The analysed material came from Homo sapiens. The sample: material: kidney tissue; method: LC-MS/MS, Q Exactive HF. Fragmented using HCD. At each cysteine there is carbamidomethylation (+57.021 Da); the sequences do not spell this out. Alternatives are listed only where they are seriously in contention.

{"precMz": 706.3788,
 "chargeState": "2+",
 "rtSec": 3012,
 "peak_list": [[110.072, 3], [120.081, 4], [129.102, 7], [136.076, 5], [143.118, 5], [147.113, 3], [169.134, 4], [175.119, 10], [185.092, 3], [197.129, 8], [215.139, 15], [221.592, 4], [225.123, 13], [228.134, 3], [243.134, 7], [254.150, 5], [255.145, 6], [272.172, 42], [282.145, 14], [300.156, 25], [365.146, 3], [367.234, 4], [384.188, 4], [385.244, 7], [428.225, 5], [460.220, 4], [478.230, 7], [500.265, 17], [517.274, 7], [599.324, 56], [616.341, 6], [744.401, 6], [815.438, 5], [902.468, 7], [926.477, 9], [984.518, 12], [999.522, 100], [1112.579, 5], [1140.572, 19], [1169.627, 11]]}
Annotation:
  175.12 y1
  185.09 PS internal
  215.14 a2
  225.12 b2-H2O
  228.13 QV internal
  243.13 b2
  282.15 b3-H2O
  300.16 b3
  384.19 PSAQ internal
  428.23 y4-H2O
  500.27 y10++
  517.27 y5
  616.34 y6
  744.40 y7
  815.44 y8
  902.47 y9
  999.52 y10
  1169.63 y12
Rank 1: Q(+0.98)IGLPSAQVAAAER
Conf.: firm
Error: -2.6 ppm | Intensity explained: 54%